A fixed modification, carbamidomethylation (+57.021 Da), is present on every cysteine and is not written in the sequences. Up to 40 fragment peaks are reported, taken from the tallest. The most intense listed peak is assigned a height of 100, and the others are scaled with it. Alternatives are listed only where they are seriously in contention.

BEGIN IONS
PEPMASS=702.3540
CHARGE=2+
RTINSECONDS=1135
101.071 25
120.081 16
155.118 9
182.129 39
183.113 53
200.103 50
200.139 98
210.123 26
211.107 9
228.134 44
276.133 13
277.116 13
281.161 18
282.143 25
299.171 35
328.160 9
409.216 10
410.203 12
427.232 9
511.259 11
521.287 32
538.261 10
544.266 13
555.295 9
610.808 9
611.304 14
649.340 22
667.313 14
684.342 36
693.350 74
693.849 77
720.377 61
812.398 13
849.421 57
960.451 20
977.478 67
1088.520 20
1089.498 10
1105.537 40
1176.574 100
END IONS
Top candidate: QVAQQEAQRAQF, confident
Modified residues: none
Formula: C59H94N20O20
Theoretical neutral mass: 1402.6953 Da
Precursor mass error: -1.3 ppm
Matched intensity: 85%
From protein: Prohibitin-2 (PHB2, Q99623)
Residues: 201-212
Protein's organism: Homo sapiens
Neutral mass: 1402.693 Da
Residues whose order the peaks leave open: Q1-V2, R9-F12
Identified fragments:
ion	m/z
a1	101.071
imm. F	120.081
internal AQ	200.103
a2	200.139
b2-H2O	210.123
b2-NH3	211.107
b2	228.134
y2-H2O	276.133
y2-NH3	277.116
b3-H2O	281.161
b3-NH3	282.143
b3	299.171
internal AQQ	328.160
b4-H2O	409.216
b4-NH3	410.203
b4	427.232
b9-H2O^2	511.259
y4	521.287
b5-NH3	538.261
y9-H2O^2	544.266
b11-H2O^2	610.808
b11-NH3^2	611.304
y5	649.340
precursor-H2O^2	693.350
precursor-H2O^2 13C	693.849
y6	720.377
y7	849.421
y8-NH3	960.451
y8	977.478
y9-NH3	1088.520
y9	1105.537
y10	1176.574

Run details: Sample source (organism): Homo sapiens. Experimental condition: method: Q Exactive, LC-MS/MS. Fragmentation technique: HCD.